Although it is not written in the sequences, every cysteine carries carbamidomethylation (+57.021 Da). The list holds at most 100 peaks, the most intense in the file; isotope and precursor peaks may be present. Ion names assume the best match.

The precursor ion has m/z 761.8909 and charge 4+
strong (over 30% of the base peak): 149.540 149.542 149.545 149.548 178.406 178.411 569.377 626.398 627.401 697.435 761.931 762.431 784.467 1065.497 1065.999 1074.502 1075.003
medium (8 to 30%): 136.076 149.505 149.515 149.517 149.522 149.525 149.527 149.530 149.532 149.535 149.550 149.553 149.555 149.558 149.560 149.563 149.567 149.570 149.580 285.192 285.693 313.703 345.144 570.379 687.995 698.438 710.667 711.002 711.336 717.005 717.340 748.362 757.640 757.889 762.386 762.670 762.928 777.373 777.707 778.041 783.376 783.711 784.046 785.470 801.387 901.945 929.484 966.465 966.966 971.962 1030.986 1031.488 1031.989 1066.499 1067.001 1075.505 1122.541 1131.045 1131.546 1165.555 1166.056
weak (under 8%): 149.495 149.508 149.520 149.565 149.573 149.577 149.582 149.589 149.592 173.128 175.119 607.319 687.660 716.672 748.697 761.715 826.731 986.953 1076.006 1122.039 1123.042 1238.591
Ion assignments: none made
Ranked matches: no peptide assigned
Measured neutral mass: 3043.534 Da

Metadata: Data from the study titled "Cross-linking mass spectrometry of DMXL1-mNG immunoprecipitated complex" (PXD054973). Organism(s): Homo sapiens. The digestion used trypsin. Tandem mass spectra were obtained on Orbitrap Fusion Lumos by means of HCD fragmentation.